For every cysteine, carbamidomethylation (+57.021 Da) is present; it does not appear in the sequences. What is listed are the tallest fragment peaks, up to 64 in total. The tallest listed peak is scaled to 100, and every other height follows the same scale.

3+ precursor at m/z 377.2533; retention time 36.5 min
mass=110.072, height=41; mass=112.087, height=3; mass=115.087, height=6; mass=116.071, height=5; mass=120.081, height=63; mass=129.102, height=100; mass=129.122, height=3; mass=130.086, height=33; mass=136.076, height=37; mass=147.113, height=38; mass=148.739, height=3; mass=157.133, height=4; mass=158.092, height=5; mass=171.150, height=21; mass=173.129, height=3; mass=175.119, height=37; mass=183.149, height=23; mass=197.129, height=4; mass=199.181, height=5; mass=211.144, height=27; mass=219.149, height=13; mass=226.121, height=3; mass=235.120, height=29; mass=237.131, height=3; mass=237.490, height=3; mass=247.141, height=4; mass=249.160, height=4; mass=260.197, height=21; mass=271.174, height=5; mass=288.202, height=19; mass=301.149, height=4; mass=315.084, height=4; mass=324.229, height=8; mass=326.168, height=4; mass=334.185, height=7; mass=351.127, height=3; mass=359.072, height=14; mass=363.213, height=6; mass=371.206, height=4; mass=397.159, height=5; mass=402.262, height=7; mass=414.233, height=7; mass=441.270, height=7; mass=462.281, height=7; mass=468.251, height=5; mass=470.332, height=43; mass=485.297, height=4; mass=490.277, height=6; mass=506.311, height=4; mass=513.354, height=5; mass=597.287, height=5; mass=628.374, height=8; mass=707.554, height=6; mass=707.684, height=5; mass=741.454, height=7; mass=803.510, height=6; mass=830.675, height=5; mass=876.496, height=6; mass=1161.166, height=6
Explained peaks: {"y1": 147.113, "y2": 260.197, "y4": 470.332, "y7": 803.510, "y7^2": 402.262, "y1-18": 129.102, "y1-17": 130.086, "a2": 171.150, "int PLI": 324.229, "int PHV": 334.185, "int KPH": 363.213, "int VKPH": 462.281, "H immonium": 110.072}
Sequence: VVKPHVPLIK, 90%
Elemental formula: C55H96N14O11 | Theoretical neutral mass: 1128.7383 Da | Cleavages seen: 4 of 9 | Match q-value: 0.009 | From protein: 28S ribosomal protein S36, mitochondrial (LOC725980, A0A7M7LKM9) | Protein positions: 9-18 | Taxon: Apis mellifera | Measured neutral mass: 1128.738 Da | Order not fixed by the main ion series: V1-K3, P4-V6, P7-L8

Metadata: Material from Apis mellifera was analysed. enzyme=trypsin. Source instrument: Q Exactive.